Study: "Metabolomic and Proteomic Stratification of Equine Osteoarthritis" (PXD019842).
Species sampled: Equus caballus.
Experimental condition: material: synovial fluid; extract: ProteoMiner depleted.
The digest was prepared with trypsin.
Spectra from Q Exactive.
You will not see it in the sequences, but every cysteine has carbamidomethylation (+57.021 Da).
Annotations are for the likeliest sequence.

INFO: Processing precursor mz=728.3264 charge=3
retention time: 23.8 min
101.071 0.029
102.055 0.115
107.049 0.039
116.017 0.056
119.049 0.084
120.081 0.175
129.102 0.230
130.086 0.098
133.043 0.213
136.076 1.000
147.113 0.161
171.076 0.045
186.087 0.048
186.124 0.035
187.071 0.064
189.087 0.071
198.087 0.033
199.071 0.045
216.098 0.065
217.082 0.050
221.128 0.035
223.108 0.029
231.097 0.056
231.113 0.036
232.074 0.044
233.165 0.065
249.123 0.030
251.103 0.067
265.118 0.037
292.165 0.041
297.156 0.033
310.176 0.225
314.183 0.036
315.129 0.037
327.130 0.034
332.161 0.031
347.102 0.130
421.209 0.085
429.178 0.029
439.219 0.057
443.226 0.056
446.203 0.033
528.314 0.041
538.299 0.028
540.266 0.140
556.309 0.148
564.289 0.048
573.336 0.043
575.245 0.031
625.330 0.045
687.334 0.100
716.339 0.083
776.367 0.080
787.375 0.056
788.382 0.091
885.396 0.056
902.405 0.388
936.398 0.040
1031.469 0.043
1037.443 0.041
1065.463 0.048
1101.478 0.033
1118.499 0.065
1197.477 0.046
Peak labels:
Y immonium 136.076
b8 902.405
y1-H2O 129.102
y2 310.176
C(cam) immonium 133.043
F immonium 120.081
y1 147.113
b5 556.309
y4 540.266
int. CAD 347.102
E immonium 102.055
y5 687.334
y1-NH3 130.086
y6 788.382
y3-H2O 421.209
b6 716.339
int. SE-CO 189.087
int. YS 251.103
int. NT 216.098
y9 1118.499
int. AD 187.071
y3 439.219
b7 787.375
int. TE 231.097
y7-NH3 885.396
b4 443.226
int. SE 217.082
b9 1065.463
int. GQ 186.087
int. SE-H2O 199.071
int. CA 232.074
y8 1031.469
a5 528.314
y2-H2O 292.165
int. GQE 315.129
int. TF-H2O 231.113
b3 314.183
b2 186.124
int. TF-CO 221.128
b3-NH3 297.156
y9-NH3 1101.478
int. NT-H2O 198.087
int. TF 249.123
Q immonium 101.071
int. YS-CO 223.108
b5-H2O 538.299
Interpretation: KGQELCADYSENTFTEYK
Estimated confidence: 99%
Elemental formula: C94H139N23O35S | Calculated monoisotopic mass: 2181.9525 Da | Precursor mass error: +2.2 ppm | Intensity explained: 85% | Bond coverage: 15 of 17 | Specificity: one end was not made by the enzyme